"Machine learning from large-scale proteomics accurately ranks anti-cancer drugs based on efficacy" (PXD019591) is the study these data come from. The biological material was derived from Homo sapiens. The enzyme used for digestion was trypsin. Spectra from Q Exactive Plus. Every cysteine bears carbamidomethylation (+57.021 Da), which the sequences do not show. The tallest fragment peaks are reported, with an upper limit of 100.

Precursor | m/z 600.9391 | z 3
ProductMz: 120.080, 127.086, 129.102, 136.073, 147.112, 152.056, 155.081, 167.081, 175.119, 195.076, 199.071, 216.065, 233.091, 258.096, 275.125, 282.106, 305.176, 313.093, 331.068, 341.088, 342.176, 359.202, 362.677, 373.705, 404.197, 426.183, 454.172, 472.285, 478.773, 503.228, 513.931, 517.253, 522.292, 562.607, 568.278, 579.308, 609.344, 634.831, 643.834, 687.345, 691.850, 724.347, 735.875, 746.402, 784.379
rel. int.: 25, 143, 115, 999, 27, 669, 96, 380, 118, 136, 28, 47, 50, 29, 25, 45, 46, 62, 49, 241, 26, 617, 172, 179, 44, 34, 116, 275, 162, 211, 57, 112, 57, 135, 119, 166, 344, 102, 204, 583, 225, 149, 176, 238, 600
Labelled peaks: -
Leading candidate: no confident match
Precursor neutral mass: 1799.795 Da